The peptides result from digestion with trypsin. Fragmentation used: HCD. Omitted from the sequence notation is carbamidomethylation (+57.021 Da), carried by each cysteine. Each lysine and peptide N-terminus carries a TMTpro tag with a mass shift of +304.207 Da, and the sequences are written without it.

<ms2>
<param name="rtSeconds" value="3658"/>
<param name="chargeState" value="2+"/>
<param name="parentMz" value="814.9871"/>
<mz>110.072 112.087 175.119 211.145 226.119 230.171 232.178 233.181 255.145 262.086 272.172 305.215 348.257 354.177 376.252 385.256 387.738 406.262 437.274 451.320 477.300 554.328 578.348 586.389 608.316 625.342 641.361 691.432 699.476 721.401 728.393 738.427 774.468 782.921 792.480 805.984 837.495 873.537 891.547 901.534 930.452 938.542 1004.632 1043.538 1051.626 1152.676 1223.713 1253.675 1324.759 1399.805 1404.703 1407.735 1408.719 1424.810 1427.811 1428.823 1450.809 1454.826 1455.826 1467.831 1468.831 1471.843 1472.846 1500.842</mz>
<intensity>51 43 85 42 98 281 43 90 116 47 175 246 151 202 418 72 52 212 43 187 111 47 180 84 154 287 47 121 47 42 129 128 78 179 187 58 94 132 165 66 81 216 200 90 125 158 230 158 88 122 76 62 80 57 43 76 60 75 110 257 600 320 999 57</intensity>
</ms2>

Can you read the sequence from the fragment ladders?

Neutral mass 1627.960 Da (precursor m/z 814.9871, 2+).

y ions: C-terminus first, starting mass water plus a proton (19.018):
y1 175.119: +156.101 = R
y2 272.172: +97.053 = P
y ion 625.342: +353.170 = an unread stretch
y ion 738.427: +113.085 = L/I
y ion 837.495: +99.068 = V
y ion 938.542: +101.047 = T
y ion 1051.626: +113.084 = L/I
y ion 1152.676: +101.050 = T
y ion 1223.713: +71.037 = A
Between the last y ion and the whole peptide (MH+): 405.25 = T with the terminal +304.21

Here is the b series, read from the N-terminus and starting from a proton (1.007):
b1 406.262: +405.255 = T with the terminal +304.21
b2 477.300: +71.038 = A
b3 578.348: +101.048 = T
b4 691.432: +113.084 = L/I
b5 792.480: +101.048 = T
b6 891.547: +99.067 = V
b7 1004.632: +113.085 = L/I

What the steps support is TATLTVL[353.170]PR; they leave the rest open. Read L as L or I.

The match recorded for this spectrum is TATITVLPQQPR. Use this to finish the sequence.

- PQQ: calculated 353.170, observed 353.170
Peptide mass: 1627.958 Da (calculated).

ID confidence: secure, 99%
Explained peaks:
625.342  y5
305.215  intact tag
1223.713  y11
938.542  y8
406.262  b1
354.177  int. PQQ
1004.632  b7
792.480  b5
578.348  b3
272.172  y2
891.547  b6
1152.676  y10
608.316  y5-17
873.537  b6-18
738.427  y6
1051.626  y9
691.432  b4
255.145  y2-17
477.300  b2
837.495  y7
175.119  y1
774.468  b5-18
805.984  precursor-18(2+)
112.087  R-17 immonium
721.401  y6-17